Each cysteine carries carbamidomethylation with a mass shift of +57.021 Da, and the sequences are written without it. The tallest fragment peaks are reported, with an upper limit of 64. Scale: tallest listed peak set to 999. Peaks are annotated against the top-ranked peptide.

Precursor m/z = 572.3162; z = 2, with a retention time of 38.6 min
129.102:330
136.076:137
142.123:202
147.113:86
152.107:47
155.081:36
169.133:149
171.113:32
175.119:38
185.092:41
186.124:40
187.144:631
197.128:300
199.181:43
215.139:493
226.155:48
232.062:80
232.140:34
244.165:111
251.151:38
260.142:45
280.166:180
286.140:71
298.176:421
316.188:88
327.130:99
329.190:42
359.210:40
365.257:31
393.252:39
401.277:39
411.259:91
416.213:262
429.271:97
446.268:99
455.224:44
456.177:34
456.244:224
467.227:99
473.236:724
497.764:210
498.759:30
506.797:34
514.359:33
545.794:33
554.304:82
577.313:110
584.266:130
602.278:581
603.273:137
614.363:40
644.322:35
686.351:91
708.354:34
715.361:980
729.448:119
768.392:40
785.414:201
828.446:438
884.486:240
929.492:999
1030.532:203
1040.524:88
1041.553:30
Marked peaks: 147.113: y1, 416.213: y4, 473.236: y5, 602.278: y6, 715.361: y7, 828.446: y8, 929.492: y9, 1030.532: y10, 215.139: b2, 316.188: b3, 429.271: b4, 129.102: y1-H2O, 455.224: y5-H2O, 584.266: y6-H2O, 456.244: y9-H2O++, 197.128: b2-H2O, 298.176: b3-H2O, 411.259: b4-H2O, 187.144: a2, 401.277: a4, 155.081: int(GP), 327.130: int(GPGD)
Peptide: LTTLLEGPGDK (confidence 99%)
PTMs: none
Chemical formula: C50H86N12O18
Theoretical neutral mass: 1142.6183 Da
Share of listed intensity explained: 69%
From protein: Rho guanine nucleotide exchange factor 25 (ARHGEF25, Q86VW2)
Organism: Homo sapiens

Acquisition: This one is from Homo sapiens. Ion dissociation was performed by HCD.